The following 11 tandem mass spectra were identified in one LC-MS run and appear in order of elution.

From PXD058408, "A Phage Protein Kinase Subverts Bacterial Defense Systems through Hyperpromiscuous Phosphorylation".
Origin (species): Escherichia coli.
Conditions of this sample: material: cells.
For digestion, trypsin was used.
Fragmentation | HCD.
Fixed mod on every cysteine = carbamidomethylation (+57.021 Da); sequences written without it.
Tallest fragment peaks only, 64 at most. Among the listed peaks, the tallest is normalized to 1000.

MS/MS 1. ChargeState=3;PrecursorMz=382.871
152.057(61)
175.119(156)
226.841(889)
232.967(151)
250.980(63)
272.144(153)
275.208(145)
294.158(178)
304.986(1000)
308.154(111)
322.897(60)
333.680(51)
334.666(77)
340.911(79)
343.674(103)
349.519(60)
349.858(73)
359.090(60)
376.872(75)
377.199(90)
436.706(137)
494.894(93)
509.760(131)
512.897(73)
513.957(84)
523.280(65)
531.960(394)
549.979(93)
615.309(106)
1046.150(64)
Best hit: TYRGHAADKK - 0.90
Elemental formula: C49H79N17O15
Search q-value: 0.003
Organism: Escherichia coli
Fragment annotation:
| m/z | ion |
|---|---|
| 275.208 | y2 |
| 308.154 | b5^2+ |
| 334.666 | b6-H2O^2+ |
| 343.674 | b6^2+ |
| 376.872 | p-H2O^3+ |
| 377.199 | p-NH3^3+ |
| 436.706 | b8^2+ |
| 523.280 | y9^2+ |
| 615.309 | b5 |

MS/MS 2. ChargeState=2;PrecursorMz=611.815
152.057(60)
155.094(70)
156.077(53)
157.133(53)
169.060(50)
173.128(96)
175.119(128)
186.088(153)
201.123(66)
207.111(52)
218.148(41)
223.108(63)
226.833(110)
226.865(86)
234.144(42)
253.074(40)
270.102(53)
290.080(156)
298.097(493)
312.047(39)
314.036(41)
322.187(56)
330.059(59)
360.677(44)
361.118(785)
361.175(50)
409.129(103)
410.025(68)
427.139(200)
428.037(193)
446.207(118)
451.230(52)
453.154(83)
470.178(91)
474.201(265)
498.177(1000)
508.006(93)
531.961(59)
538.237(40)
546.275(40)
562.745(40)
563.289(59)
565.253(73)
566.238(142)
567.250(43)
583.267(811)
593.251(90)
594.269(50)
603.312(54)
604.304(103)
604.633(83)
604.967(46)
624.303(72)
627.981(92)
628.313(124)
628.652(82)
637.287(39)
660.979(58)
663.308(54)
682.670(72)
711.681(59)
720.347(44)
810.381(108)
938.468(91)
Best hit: GQVKWFNESK - 0.90
Elemental formula: C56H83N15O16
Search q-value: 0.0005
Organism: Escherichia coli
Fragment annotation:
| m/z | ion |
|---|---|
| 169.060 | b2-NH3 |
| 186.088 | b2 |
| 234.144 | y2 |
| 603.312 | p-NH3^2+ |
| 624.303 | y5 |
| 810.381 | y6 |
| 938.468 | y7 |

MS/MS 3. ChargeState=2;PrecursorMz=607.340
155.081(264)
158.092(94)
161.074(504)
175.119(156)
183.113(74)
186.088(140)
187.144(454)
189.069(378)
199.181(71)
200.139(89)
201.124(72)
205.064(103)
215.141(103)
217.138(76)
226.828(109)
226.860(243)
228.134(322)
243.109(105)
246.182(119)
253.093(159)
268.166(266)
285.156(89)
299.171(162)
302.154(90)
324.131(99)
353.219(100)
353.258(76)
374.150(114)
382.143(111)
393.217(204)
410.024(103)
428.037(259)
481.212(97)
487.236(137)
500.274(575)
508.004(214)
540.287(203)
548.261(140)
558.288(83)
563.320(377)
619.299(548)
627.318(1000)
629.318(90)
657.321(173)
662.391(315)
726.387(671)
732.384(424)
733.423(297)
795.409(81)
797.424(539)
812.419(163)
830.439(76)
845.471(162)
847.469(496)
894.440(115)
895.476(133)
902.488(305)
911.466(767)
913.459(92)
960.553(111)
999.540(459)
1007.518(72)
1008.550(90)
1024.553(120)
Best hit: TIPGLIANMQR - 0.99
Elemental formula: C52H92N16O15S
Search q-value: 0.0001
Organism: Escherichia coli
Fragment annotation:
| m/z | ion |
|---|---|
| 158.092 | y1-NH3 |
| 175.119 | y1 |
| 187.144 | a2 |
| 215.141 | b2 |
| 268.166 | internal IPG |
| 299.171 | internal IAN |
| 374.150 | internal NMQ |
| 500.274 | y9^2+ |
| 548.261 | y4 |
| 619.299 | y5 |
| 732.384 | y6 |
| 845.471 | y7 |
| 902.488 | y8 |
| 999.540 | y9 |
Probably mixed in: GMINAVSFM(+15.99)VK (2+, m/z 606.81): b2 189.069, y2 246.182, b3 302.154, y3 393.217, b5 487.236, y4 540.287, y5 627.318, y6 726.387, y7 797.424, y8 911.466, y9 1024.553

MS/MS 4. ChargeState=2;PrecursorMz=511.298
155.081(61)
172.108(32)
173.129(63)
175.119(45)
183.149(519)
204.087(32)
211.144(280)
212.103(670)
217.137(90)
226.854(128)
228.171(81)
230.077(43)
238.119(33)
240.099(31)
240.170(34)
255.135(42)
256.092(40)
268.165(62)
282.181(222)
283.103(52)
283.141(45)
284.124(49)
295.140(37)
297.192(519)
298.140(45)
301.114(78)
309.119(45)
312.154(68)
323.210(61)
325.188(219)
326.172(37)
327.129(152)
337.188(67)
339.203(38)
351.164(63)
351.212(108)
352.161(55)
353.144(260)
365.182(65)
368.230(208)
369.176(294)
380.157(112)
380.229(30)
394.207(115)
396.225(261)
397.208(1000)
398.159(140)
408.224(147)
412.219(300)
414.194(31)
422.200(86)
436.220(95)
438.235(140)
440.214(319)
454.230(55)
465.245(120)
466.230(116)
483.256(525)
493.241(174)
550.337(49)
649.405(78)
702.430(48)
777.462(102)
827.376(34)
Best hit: MLQVYLVR - 0.90
Elemental formula: C47H80N12O11S
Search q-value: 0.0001
Organism: Escherichia coli
Fragment annotation:
| m/z | ion |
|---|---|
| 175.119 | y1 |
| 217.137 | a2 |
| 550.337 | y4 |
| 649.405 | y5 |
| 777.462 | y6 |

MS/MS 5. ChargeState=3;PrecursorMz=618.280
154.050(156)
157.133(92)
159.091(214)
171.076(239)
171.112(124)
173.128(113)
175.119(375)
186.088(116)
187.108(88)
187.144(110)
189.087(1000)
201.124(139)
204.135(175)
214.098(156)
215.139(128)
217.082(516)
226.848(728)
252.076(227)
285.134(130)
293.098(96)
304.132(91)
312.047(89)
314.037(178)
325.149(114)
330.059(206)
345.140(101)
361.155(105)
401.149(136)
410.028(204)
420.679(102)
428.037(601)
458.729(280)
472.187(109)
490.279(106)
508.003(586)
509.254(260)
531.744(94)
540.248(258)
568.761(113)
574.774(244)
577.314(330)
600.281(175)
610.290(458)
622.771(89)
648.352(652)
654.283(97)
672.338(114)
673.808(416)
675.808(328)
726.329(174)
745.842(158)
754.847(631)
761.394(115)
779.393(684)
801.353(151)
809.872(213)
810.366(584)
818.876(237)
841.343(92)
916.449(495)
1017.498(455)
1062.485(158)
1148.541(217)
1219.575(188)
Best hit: SEQGTMAMTHMASALMR - 0.99
Elemental formula: C73H125N23O25S4
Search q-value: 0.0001
Organism: Escherichia coli
Fragment annotation:
| m/z | ion |
|---|---|
| 175.119 | y1 |
| 186.088 | internal QG |
| 189.087 | a2 |
| 217.082 | b2 |
| 304.132 | internal TMA |
| 345.140 | b3 |
| 361.155 | internal GTMA |
| 458.729 | y8^2+ |
| 490.279 | y4 |
| 509.254 | y9^2+ |
| 574.774 | y10^2+ |
| 577.314 | y5 |
| 610.290 | y11^2+ |
| 648.352 | y6 |
| 675.808 | y12^2+ |
| 726.329 | y13^2+ |
| 745.842 | y14-H2O^2+ |
| 754.847 | y14^2+ |
| 779.393 | y7 |
| 809.872 | y15-H2O^2+ |
| 810.366 | y15-NH3^2+ |
| 818.876 | y15^2+ |
| 916.449 | y8 |
| 1017.498 | y9 |
| 1148.541 | y10 |
| 1219.575 | y11 |

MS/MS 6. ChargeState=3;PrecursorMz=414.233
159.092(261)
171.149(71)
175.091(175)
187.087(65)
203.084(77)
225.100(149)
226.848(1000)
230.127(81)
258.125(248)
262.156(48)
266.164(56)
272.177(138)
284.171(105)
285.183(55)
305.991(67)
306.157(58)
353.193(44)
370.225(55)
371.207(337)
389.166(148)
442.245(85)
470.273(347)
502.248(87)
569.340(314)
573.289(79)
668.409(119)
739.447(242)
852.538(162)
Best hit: MAWLAVVVSHK - 0.99
Elemental formula: C58H93N15O13S
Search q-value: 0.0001
Organism: Escherichia coli
Fragment annotation:
| m/z | ion |
|---|---|
| 159.092 | immonium W |
| 175.091 | a2 |
| 203.084 | b2 |
| 225.100 | internal SH |
| 230.127 | internal AW-CO |
| 258.125 | internal AW |
| 284.171 | y2 |
| 353.193 | y3-H2O |
| 370.225 | y7^2+ |
| 371.207 | y3 |
| 389.166 | b3 |
| 442.245 | internal AWLA |
| 470.273 | y4 |
| 502.248 | b4 |
| 569.340 | y5 |
| 573.289 | b5 |
| 668.409 | y6 |
| 739.447 | y7 |
| 852.538 | y8 |

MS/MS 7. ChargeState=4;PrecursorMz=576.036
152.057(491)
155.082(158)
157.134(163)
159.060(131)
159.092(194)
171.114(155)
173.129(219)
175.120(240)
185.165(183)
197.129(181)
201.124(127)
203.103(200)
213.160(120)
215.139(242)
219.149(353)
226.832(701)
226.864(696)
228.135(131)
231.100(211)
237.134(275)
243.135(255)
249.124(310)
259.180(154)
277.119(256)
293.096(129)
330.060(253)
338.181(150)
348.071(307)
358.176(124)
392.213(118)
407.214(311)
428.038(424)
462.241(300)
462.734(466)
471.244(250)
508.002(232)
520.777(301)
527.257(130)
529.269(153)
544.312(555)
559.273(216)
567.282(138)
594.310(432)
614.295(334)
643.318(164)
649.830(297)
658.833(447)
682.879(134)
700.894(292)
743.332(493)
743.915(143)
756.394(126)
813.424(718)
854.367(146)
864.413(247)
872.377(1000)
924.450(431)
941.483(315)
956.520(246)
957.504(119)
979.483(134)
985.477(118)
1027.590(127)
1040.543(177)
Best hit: VHTFEEEIEFVQGLNHSTGK - 0.99
Elemental formula: C102H153N27O34
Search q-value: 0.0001
Organism: Escherichia coli
Fragment annotation:
| m/z | ion |
|---|---|
| 171.114 | internal GL |
| 215.139 | internal EI-CO |
| 228.135 | internal VQ |
| 237.134 | b2 |
| 243.135 | internal EI |
| 249.124 | internal TF |
| 277.119 | internal FE |
| 338.181 | b3 |
| 392.213 | y4 |
| 407.214 | y8^2+ |
| 462.241 | y9-H2O^2+ |
| 462.734 | y9-NH3^2+ |
| 471.244 | y9^2+ |
| 520.777 | y10^2+ |
| 529.269 | y5 |
| 594.310 | y11^2+ |
| 614.295 | b5 |
| 643.318 | y6 |
| 649.830 | y12-H2O^2+ |
| 658.833 | y12^2+ |
| 743.332 | b6 |
| 756.394 | y7 |
| 813.424 | y8 |
| 854.367 | b7-H2O |
| 872.377 | b7 |
| 924.450 | y9-NH3 |
| 941.483 | y9 |
| 985.477 | b8 |
| 1040.543 | y10 |

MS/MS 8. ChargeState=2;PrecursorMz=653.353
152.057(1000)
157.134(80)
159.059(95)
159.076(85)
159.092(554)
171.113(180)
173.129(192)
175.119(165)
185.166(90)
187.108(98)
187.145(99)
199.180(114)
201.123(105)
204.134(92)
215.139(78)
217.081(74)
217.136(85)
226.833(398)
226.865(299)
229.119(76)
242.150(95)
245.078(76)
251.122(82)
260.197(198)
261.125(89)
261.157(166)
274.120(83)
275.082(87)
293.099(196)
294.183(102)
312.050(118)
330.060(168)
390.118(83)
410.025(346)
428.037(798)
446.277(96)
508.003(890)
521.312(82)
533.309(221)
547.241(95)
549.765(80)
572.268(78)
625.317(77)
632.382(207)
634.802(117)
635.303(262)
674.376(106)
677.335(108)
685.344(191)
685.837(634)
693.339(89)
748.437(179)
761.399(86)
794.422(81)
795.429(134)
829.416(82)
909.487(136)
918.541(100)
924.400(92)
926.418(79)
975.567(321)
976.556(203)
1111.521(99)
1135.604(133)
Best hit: GLCGGLNINLFK - 0.90
Elemental formula: C58H96N16O16S
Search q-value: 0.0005
Organism: Escherichia coli
Fragment annotation:
| m/z | ion |
|---|---|
| 171.113 | b2 |
| 294.183 | y2 |
| 521.312 | y4 |
| 748.437 | y6 |
| 918.541 | y8 |
| 975.567 | y9 |
| 1135.604 | y10 |

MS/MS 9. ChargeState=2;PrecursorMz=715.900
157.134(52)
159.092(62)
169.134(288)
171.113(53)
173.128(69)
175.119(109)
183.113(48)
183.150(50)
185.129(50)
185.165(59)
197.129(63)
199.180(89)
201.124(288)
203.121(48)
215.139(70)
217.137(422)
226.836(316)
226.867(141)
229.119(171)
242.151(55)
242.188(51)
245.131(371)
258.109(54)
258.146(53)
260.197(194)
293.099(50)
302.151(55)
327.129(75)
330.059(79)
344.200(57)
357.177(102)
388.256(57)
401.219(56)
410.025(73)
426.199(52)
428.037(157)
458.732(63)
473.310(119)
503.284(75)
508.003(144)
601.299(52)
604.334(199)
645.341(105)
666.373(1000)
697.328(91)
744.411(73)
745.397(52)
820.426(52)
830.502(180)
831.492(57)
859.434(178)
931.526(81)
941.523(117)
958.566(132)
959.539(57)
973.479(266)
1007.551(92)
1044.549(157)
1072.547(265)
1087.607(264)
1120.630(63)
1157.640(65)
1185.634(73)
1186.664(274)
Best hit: LMVEQILTDLQK - 0.99
Elemental formula: C63H111N15O20S
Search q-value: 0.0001
Organism: Escherichia coli
Fragment annotation:
| m/z | ion |
|---|---|
| 217.137 | a2 |
| 245.131 | b2 |
| 258.146 | y2-NH3 |
| 344.200 | b3 |
| 357.177 | internal VEQ |
| 388.256 | y3 |
| 503.284 | y4 |
| 601.299 | b5 |
| 604.334 | y5 |
| 830.502 | y7 |
| 941.523 | y8-NH3 |
| 958.566 | y8 |
| 1087.607 | y9 |
| 1186.664 | y10 |

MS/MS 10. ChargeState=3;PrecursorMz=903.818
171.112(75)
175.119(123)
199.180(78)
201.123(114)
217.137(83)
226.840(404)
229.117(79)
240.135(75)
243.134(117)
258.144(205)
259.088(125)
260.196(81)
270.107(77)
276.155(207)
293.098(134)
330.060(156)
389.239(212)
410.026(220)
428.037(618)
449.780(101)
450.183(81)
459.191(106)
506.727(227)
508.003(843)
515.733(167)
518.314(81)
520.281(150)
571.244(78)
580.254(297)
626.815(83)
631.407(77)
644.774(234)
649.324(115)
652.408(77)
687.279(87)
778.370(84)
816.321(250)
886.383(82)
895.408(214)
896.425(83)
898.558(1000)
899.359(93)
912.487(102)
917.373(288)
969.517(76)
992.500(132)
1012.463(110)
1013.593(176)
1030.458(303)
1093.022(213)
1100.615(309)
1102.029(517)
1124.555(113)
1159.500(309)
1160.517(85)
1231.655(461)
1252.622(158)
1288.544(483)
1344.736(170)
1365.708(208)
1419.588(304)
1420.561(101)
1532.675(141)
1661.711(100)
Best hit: DLKPVVEMGPDALIMSDPGLIMLVR - 0.99
Elemental formula: C120H205N29O35S3
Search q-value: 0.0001
Organism: Escherichia coli
Fragment annotation:
| m/z | ion |
|---|---|
| 175.119 | y1 |
| 201.123 | a2 |
| 229.117 | b2 |
| 270.107 | internal GPD |
| 449.780 | y8^2+ |
| 518.314 | y4 |
| 626.815 | b12^2+ |
| 631.407 | y5 |
| 652.408 | b6 |
| 898.558 | y8 |
| 912.487 | b8 |
| 969.517 | b9 |
| 1013.593 | y9 |
| 1100.615 | y10 |
| 1231.655 | y11 |
| 1252.622 | b12 |
| 1344.736 | y12 |
| 1365.708 | b13 |

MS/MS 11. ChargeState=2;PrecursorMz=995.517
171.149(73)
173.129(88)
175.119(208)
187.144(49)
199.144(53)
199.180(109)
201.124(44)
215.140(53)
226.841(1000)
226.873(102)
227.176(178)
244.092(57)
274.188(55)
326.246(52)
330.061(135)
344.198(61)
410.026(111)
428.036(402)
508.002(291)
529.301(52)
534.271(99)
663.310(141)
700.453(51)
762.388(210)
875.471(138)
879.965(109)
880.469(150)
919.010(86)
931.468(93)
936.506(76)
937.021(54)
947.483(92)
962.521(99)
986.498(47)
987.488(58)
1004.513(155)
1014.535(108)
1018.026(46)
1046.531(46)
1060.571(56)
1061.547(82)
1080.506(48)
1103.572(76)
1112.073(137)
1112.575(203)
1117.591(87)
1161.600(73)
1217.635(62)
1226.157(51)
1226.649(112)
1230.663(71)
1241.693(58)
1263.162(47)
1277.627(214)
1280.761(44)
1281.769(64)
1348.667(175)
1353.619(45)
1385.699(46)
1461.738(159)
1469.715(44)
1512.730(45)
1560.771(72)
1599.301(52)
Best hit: ASASLVLAGCIAEGTTVVDR - 0.90
Elemental formula: C83H144N24O30S
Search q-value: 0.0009
Organism: Escherichia coli
Fragment annotation:
| m/z | ion |
|---|---|
| 175.119 | y1 |
| 529.301 | b6 |
| 947.483 | y9 |
| 1060.571 | y10 |
| 1277.627 | y12 |
| 1348.667 | y13 |
| 1461.738 | y14 |